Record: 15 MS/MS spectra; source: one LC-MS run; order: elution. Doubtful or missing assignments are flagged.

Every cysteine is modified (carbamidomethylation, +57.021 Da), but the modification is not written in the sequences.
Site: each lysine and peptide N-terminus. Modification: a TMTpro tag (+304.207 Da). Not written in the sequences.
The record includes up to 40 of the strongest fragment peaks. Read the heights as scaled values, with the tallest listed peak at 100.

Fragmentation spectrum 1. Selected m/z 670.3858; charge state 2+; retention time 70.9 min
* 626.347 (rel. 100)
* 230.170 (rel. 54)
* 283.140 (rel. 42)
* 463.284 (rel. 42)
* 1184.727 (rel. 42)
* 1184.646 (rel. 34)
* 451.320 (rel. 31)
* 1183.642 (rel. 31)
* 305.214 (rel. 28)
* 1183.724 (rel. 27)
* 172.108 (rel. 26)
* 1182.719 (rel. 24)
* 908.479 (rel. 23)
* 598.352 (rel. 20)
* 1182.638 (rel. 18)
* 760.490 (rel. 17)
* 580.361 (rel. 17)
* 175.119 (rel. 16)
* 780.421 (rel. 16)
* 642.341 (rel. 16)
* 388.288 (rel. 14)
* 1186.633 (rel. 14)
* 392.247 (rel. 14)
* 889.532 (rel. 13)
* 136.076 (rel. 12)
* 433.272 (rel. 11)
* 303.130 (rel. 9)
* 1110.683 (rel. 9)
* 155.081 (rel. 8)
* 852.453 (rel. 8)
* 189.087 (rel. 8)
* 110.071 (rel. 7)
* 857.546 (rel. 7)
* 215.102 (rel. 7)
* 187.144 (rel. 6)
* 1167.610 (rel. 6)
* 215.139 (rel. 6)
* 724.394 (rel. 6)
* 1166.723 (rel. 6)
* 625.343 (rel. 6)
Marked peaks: y1 +R at 175.119, b1 +Q at 433.272, b3 +YQ at 724.394, b4 +Q at 852.453, imm Y at 136.076, tag ion at 305.214
ID: QYQQIISR
Assignment confidence: 0.90
Also possible: none in contention

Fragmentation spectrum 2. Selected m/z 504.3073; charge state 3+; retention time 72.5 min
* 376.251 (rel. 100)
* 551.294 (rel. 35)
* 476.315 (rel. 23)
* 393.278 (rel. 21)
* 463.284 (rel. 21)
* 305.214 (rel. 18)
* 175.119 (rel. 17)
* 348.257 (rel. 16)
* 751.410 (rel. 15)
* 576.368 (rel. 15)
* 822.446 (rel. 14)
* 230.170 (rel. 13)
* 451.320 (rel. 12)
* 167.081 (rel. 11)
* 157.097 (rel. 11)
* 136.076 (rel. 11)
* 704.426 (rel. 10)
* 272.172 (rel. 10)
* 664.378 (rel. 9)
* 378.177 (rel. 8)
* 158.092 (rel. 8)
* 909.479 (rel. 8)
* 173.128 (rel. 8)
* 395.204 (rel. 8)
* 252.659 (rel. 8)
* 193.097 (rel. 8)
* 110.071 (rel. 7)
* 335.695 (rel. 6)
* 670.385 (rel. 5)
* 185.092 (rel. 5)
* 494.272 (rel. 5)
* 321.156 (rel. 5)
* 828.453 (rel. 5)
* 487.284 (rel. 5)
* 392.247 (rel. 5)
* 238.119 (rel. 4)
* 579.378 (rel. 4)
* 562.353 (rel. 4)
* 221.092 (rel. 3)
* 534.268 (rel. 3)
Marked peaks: y1 +K at 451.320, y2 +Q at 579.378, b1 +S at 392.247, b2 +A at 463.284, b3 +L at 576.368, b4 +Q at 704.426, y2-17 at 562.353, tag ion at 305.214
ID: SALQVEQK
Assignment confidence: 0.85
Also possible: none in contention
Another precursor seems to contribute: AQPSASLGVGYR, charge 3, m/z 503.95; its peaks: y1 at 175.119, y3 at 395.204, y4 at 494.272, y5 at 551.294, y6 at 664.378, y7 at 751.410, y8 at 822.446, y9 at 909.479

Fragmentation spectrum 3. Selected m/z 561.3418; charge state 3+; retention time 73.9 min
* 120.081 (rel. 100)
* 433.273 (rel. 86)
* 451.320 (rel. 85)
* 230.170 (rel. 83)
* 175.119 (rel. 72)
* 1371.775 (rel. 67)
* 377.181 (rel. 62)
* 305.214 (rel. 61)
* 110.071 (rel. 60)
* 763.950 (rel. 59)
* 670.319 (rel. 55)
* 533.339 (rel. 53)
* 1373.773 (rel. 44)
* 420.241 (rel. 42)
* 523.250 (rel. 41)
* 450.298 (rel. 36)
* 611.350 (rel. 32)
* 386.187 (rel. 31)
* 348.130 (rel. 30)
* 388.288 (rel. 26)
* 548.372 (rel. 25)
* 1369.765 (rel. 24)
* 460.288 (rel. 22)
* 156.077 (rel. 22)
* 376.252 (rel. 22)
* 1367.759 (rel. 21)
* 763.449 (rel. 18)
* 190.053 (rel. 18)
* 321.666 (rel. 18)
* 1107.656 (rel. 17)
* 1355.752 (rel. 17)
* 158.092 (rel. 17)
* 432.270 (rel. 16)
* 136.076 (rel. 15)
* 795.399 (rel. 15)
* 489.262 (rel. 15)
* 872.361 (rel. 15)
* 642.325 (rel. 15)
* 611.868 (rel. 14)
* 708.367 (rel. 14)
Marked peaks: y1 +R at 175.119, y4 +ALT at 460.288, b1 +D at 420.241, b5^2 at 611.868, y1-17 at 158.092, tag ion at 305.214
ID: DKQIEALTR
Assignment confidence: 0.90
Also possible: none in contention

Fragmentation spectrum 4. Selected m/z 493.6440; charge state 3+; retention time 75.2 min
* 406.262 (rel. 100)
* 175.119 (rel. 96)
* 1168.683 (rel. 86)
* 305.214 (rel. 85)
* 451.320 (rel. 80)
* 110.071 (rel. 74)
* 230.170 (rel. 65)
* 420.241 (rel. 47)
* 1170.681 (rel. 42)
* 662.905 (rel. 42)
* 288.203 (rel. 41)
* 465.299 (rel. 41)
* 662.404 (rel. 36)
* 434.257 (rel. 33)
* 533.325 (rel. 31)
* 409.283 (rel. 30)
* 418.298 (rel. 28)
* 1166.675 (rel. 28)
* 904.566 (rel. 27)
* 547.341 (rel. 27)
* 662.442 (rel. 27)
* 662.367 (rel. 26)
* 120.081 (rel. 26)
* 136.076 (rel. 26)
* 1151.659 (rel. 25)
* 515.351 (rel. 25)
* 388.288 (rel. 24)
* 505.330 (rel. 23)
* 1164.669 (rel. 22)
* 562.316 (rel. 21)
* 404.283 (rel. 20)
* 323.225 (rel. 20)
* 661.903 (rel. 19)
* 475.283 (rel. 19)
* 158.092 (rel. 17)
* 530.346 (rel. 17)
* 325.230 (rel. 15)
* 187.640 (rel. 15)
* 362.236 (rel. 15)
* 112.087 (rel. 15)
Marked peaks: y1 +R at 175.119, y4^2 +PLK at 409.283, y6^2 +LE at 530.346, b1 +D at 420.241, b2 +L at 533.325, b3 +E at 662.367, y1-17 at 158.092, a2 at 505.330, imm R-17 at 112.087, tag ion at 305.214
ID: DLEPLKR
Assignment confidence: 0.90
Also possible: none in contention

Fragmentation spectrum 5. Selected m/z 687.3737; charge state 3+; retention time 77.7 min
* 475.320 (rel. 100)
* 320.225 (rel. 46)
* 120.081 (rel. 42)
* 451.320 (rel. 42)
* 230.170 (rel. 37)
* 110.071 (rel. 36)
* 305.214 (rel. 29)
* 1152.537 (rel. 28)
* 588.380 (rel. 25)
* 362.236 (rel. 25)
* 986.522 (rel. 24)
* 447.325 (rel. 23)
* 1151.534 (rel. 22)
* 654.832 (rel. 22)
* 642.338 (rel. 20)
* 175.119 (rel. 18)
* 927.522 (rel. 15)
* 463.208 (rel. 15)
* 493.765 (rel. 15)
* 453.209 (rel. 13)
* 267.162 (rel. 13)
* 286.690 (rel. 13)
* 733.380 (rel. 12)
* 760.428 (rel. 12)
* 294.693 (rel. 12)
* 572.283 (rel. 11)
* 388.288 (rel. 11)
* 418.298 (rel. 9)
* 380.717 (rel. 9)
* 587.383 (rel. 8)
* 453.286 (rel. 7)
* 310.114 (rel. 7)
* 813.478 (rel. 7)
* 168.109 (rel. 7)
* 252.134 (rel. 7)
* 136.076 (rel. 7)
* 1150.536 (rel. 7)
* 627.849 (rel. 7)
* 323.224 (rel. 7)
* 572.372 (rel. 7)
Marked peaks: y1 +K at 451.320, y2 +H at 588.380, y2^2 at 294.693, y4 +GD at 760.428, y4^2 at 380.717, y6 +PE at 986.522, y6^2 at 493.765, b1 +G at 362.236, b2 +L at 475.320, b3 +P at 572.372, b6 +PGS at 813.478, b7 +N at 927.522, a2 at 447.325, int(PPG) at 252.134, int(GDH) at 310.114, int(PPGSN) at 453.209, imm H at 110.071, imm F at 120.081, tag ion at 305.214
ID: GLPPGSNFPEGDHK
Assignment confidence: 0.99
Also possible: none in contention

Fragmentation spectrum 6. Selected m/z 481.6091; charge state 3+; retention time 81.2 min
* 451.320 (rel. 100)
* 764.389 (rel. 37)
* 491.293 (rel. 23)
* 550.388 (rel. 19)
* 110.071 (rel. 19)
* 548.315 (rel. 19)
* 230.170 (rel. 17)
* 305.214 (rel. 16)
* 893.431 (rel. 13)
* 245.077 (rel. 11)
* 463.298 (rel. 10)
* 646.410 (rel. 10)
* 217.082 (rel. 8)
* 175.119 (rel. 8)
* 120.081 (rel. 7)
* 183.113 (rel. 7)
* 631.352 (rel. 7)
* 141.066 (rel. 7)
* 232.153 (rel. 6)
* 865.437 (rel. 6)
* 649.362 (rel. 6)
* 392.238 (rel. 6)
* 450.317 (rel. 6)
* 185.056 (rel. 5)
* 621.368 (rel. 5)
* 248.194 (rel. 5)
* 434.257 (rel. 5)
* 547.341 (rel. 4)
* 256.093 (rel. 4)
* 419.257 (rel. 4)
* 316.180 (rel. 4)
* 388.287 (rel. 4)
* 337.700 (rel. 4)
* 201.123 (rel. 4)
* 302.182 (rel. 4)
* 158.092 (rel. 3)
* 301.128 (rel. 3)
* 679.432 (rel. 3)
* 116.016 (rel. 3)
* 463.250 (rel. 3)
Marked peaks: y1 +K at 451.320, y2 +V at 550.388, y3 +E at 679.432, b1 +W at 491.293, b2 +G at 548.315, b3 +T at 649.362, b4 +D at 764.389, b5 +E at 893.431, b3-18 at 631.352, a1 at 463.298, a3 at 621.368, a5 at 865.437, int(TD) at 217.082, int(DE) at 245.077, tag ion at 305.214
ID: WGTDEVK
Assignment confidence: 0.99
Also possible: none in contention

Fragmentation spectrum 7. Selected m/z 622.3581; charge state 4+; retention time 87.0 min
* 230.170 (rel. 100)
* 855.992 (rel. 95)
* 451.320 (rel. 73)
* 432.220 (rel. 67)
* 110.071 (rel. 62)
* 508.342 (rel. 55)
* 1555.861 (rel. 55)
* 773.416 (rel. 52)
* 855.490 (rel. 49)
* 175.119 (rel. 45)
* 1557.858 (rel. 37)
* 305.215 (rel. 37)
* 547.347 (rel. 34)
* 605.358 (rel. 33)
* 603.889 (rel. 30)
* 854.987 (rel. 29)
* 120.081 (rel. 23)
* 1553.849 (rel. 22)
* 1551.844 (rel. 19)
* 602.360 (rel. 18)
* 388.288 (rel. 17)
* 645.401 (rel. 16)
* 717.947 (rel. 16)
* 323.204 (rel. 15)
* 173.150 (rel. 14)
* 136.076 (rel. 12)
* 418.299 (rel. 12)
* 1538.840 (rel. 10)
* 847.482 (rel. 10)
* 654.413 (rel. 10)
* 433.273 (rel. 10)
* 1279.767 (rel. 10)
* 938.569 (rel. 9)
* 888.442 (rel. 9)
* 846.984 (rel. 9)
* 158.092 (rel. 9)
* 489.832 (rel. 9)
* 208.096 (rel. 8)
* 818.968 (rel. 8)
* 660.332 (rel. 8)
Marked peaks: y1 +K at 451.320, y2 +G at 508.342, y3 +H at 645.401, y3^2 at 323.204, b1 +I at 418.299, b3^2 +KQ at 489.832, b5^2 +LD at 603.889, b6^2 +T at 654.413, imm H at 110.071, imm F at 120.081, tag ion at 305.215
ID: IKQLDTFEEEHGK
Assignment confidence: 0.99
Also possible: none in contention

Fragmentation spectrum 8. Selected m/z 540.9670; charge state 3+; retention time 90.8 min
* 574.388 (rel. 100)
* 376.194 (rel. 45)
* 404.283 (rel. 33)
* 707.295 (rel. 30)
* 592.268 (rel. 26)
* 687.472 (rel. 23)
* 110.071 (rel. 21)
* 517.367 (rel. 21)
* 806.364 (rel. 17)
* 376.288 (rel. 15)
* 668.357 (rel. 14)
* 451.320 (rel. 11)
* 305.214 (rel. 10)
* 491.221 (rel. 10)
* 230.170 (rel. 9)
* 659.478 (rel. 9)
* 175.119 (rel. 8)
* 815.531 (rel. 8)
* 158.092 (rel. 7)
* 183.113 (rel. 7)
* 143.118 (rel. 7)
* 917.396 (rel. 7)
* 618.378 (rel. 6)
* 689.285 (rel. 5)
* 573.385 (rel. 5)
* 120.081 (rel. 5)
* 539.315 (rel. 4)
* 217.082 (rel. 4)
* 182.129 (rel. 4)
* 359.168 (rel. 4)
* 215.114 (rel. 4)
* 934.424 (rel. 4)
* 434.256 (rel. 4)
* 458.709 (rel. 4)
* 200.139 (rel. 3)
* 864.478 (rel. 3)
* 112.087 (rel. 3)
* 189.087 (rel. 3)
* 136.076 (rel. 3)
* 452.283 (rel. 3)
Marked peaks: y1 +R at 175.119, y4 +GSG at 376.194, y5 +D at 491.221, y6 +T at 592.268, y7 +D at 707.295, y8 +V at 806.364, y9 +Q at 934.424, b1 +V at 404.283, b2 +L at 517.367, b3 +G at 574.388, b4 +I at 687.472, b5 +Q at 815.531, y1-17 at 158.092, y2-17 at 215.114, y4-17 at 359.168, y7-18 at 689.285, y9-17 at 917.396, y9-18^2 at 458.709, a1 at 376.288, a4 at 659.478, int(DT-28) at 189.087, int(DT) at 217.082, imm R-17 at 112.087, tag ion at 305.214
ID: VLGIQVDTDGSGR
Assignment confidence: 0.99
Also possible: none in contention

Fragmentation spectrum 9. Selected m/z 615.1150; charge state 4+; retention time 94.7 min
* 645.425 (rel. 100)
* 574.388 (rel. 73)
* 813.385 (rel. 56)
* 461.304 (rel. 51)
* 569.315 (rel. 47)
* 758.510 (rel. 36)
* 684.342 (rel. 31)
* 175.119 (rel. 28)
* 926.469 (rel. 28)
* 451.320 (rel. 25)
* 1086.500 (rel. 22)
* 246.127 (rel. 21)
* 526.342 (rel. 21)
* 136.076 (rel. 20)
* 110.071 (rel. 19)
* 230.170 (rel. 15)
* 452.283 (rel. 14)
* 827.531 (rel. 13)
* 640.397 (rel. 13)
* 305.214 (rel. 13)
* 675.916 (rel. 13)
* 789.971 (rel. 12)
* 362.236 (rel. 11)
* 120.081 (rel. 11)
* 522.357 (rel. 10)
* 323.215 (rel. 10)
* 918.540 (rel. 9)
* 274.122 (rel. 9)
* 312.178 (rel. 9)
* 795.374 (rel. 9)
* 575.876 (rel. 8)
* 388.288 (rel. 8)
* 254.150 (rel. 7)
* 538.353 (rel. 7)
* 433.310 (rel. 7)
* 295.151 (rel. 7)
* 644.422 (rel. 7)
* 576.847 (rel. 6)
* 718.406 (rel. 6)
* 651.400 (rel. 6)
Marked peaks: y1 +K at 451.320, y2 +A at 522.357, y3 +E at 651.400, b4^2 at 526.342, b5^2 +V at 575.876, b6^2 +E at 640.397, b7^2 +A at 675.916, b9^2 +ID at 789.971, y1-18 at 433.310, tag ion at 305.214
ID: LSNKVEAIDVEEAK
Assignment confidence: 0.90
Also possible: none in contention
Another precursor seems to contribute: GVIALCIEDGSIHR, charge 3, m/z 615.34; its peaks: y1 at 175.119, y2 at 312.178, b2 at 461.304, y5 at 569.315, b3 at 574.388, b4 at 645.425, y6 at 684.342, b5 at 758.510, y7 at 813.385, b6 at 918.540, y8 at 926.469, y9 at 1086.500

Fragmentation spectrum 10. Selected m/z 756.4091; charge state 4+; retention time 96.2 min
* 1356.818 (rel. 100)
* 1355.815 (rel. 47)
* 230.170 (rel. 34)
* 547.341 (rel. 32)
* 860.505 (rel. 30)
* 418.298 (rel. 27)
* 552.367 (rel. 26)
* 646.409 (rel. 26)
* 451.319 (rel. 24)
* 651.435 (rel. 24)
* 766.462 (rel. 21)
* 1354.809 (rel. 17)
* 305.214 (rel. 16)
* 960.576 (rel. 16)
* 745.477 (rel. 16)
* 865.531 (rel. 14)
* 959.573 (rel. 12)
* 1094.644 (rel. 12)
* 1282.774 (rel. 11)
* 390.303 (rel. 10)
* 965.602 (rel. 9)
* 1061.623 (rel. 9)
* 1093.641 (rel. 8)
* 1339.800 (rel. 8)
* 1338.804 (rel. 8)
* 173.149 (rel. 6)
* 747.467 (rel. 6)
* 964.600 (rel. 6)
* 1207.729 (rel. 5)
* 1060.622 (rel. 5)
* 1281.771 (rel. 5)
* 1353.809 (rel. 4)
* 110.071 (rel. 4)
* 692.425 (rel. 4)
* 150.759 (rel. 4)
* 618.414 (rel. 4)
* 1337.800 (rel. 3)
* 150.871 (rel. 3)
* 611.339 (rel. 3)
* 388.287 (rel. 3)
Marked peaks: y1 +K at 451.319, y4 +GPS at 692.425, b8^2 at 611.339, imm H at 110.071, tag ion at 305.214
ID: YTPAYAHLVTPAEEGAGGAGLGPSK
Assignment confidence: 0.60
Also possible: none in contention
Another precursor seems to contribute: LEVVDVTK, charge 2, m/z 755.97; its peaks: b2 at 547.341, y2 at 552.367, b3 at 646.409, y3 at 651.435, b4 at 745.477, y4 at 766.462, b5 at 860.505, y5 at 865.531, b6 at 959.573, y6 at 964.600, b7 at 1060.622, y7 at 1093.641

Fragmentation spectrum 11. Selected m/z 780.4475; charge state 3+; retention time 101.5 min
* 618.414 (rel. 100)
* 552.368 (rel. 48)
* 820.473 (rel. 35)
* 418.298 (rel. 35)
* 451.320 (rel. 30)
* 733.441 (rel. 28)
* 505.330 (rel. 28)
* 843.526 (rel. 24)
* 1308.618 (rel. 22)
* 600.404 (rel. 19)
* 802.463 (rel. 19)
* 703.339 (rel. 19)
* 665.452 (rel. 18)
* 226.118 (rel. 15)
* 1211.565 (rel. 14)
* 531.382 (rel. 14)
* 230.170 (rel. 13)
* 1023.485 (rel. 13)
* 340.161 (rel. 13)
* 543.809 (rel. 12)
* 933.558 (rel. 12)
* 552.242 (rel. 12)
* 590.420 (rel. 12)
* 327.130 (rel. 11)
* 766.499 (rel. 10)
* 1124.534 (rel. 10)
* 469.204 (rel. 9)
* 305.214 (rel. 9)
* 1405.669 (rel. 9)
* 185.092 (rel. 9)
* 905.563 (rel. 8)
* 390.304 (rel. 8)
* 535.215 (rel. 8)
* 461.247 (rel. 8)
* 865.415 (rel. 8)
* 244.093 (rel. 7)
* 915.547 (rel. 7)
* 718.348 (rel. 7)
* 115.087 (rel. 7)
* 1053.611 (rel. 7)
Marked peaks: y1 +K at 451.320, y2 +T at 552.368, y3 +L at 665.452, y4 +T at 766.499, y7 +ADT at 1053.611, b1 +L at 418.298, b2 +S at 505.330, b3 +L at 618.414, b5 +PQ at 843.526, b3-18 at 600.404, a1 at 390.304, a3 at 590.420, int(PQ) at 226.118, int(NE) at 244.093, int(PQN) at 340.161, int(PQNE) at 469.204, tag ion at 305.214
ID: LSLPQNETVADTTLTK
Assignment confidence: 0.99
Also possible: none in contention
Another precursor seems to contribute: LLSDSLPPSTGTFQEAQSR, charge 3, m/z 780.08; its peaks: y4 at 461.247, b2 at 531.382, y6 at 718.348, b4 at 733.441, b5 at 820.473, y7 at 865.415, b6 at 933.558, y9 at 1023.485, y10 at 1124.534, y11 at 1211.565, y12 at 1308.618, y13 at 1405.669

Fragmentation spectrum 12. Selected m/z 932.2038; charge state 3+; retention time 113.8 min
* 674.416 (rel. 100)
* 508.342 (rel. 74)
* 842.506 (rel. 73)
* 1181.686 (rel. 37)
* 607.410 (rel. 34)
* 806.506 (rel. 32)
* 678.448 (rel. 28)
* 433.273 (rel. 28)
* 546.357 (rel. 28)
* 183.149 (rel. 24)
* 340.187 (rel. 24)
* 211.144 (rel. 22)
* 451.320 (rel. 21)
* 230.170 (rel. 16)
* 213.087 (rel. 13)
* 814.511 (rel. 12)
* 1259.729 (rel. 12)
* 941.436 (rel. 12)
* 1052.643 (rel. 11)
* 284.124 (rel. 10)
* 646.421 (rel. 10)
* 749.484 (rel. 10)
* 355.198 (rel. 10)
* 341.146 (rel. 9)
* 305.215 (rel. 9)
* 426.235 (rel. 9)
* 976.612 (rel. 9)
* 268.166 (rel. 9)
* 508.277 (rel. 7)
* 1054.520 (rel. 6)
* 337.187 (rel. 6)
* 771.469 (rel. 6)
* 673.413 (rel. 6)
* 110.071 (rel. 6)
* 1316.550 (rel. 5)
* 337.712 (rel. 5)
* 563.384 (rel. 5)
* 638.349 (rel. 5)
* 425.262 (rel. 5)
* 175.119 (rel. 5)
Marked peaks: y1 +K at 451.320, y2 +G at 508.342, y3 +V at 607.410, y4 +A at 678.448, y5 +A at 749.484, y6 +G at 806.506, y8 +GL at 976.612, y11 +PDA at 1259.729, b1 +Q at 433.273, b2 +L at 546.357, b3 +Q at 674.416, b4 +P at 771.469, b5 +A at 842.506, b7 +PL at 1052.643, b8 +E at 1181.686, a3 at 646.421, a5 at 814.511, int(PL-28) at 183.149, int(PL) at 211.144, int(PD) at 213.087, int(PLG) at 268.166, int(PDA) at 284.124, int(PLE) at 340.187, int(PDAG) at 341.146, int(PLGS) at 355.198, int(PAPLE) at 508.277, tag ion at 305.215
ID: QLQPAPLEPLGSPDAGLGAAVGK
Assignment confidence: 0.99
Also possible: none in contention

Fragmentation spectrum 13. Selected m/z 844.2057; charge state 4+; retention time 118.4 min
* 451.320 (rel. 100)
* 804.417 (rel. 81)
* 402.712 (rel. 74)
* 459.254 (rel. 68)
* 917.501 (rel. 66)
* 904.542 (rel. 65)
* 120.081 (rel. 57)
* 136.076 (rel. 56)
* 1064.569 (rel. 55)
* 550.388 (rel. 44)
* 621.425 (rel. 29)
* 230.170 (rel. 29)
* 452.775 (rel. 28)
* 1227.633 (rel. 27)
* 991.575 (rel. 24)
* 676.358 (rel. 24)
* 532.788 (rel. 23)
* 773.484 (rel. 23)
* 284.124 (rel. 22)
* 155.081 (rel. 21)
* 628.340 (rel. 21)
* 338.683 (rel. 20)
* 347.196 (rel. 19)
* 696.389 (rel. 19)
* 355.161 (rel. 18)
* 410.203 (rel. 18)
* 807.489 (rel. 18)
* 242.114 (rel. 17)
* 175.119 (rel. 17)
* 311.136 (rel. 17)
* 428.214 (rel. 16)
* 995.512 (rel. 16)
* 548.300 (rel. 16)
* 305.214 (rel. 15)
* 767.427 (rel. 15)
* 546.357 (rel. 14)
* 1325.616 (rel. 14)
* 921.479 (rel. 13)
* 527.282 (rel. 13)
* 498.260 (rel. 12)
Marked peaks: y1 +K at 451.320, y2 +V at 550.388, y3 +A at 621.425, y5 +GE at 807.489, y6 +P at 904.542, y6^2 at 452.775, y7 +S at 991.575, b2 +NE at 548.300, b3 +Q at 676.358, b4 +Q at 804.417, b5 +L at 917.501, b6 +F at 1064.569, b7 +Y at 1227.633, int(PG) at 155.081, int(PGS) at 242.114, int(PGE) at 284.124, int(PGEA) at 355.161, int(PGSSV) at 428.214, int(PGSSVV) at 527.282, imm F at 120.081, imm Y at 136.076, tag ion at 305.214
ID: NEQQLFYISQPGSSVVTSLSPGEAVK
Assignment confidence: 0.90
Also possible: none in contention
Another precursor seems to contribute: DLYANNVLSGGTTMYPGIADR, charge 3, m/z 844.76; its peaks: y1 at 175.119, y6 at 628.340, b3 at 696.389, b4 at 767.427, b6 at 995.512, y13 at 1325.616

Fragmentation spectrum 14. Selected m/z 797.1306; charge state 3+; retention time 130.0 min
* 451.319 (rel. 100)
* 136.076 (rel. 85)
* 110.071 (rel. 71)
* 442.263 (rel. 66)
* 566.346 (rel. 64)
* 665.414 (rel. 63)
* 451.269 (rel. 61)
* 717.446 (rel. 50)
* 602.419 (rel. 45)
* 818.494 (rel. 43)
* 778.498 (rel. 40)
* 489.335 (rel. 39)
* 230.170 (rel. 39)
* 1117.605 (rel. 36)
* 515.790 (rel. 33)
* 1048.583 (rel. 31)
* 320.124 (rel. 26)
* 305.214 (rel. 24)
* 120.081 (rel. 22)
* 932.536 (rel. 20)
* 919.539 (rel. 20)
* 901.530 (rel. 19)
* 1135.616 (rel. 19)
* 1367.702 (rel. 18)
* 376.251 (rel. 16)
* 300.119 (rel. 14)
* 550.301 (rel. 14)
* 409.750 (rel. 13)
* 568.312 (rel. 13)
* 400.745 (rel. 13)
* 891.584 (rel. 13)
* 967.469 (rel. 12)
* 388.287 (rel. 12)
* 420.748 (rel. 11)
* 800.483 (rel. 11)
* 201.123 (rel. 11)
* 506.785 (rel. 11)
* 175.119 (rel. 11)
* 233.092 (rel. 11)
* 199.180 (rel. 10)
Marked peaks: y1 +K at 451.319, y2 +D at 566.346, y3 +V at 665.414, y4 +I at 778.498, y5 +L at 891.584, b1 +A at 376.251, b2 +I at 489.335, b3 +I at 602.419, b4 +D at 717.446, b5 +T at 818.494, b6 +T at 919.539, b7 +E at 1048.583, b8 +S at 1135.616, b5-18 at 800.483, b6-18 at 901.530, b8-18 at 1117.605, b10-18 at 1367.702, int(SL) at 201.123, imm Y at 136.076, tag ion at 305.214
ID: AIIDTTESYSLLIVDK
Assignment confidence: 0.99
Also possible: none in contention

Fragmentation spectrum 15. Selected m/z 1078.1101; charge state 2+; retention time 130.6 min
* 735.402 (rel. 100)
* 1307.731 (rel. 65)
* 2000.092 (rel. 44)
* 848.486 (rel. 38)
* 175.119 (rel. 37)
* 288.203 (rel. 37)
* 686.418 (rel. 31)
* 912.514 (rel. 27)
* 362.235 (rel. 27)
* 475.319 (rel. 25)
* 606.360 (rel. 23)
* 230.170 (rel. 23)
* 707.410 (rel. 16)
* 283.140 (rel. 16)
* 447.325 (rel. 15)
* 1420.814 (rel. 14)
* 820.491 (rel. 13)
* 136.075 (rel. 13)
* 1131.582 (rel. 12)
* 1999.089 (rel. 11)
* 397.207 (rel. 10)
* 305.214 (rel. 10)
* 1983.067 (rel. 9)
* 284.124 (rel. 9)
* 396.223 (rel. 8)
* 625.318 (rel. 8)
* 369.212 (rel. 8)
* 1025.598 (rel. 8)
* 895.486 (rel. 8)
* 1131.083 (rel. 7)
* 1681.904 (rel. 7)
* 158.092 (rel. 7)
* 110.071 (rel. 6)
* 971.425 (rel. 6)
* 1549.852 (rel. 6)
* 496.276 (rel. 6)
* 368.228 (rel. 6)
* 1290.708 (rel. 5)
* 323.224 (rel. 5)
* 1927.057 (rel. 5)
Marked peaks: y1 +R at 175.119, y2 +I at 288.203, y6 at 686.418, y8 +PE at 912.514, y9 +L at 1025.598, y12 +PAN at 1307.731, y13 +I at 1420.814, y14 +E at 1549.852, b1 +G at 362.235, b2 +L at 475.319, b3 +M at 606.360, b4 +E at 735.402, b5 +I at 848.486, y1-17 at 158.092, y8-17 at 895.486, y12-17 at 1290.708, a2 at 447.325, a4 at 707.410, a5 at 820.491, int(PAN) at 283.140, int(PEG) at 284.124, int(IPAN) at 396.223, int(LPEG) at 397.207, int(PEGIV) at 496.276, int(PEGIVE) at 625.318, tag ion at 305.214
ID: GLMEIPANLPEGIVEIR
Assignment confidence: 0.99
Also possible: none in contention

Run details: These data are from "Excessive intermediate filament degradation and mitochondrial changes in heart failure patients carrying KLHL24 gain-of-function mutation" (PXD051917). Sample origin: Homo sapiens. Proteins were proteolysed with trypsin. Instrument: Orbitrap Exploris 480, HCD.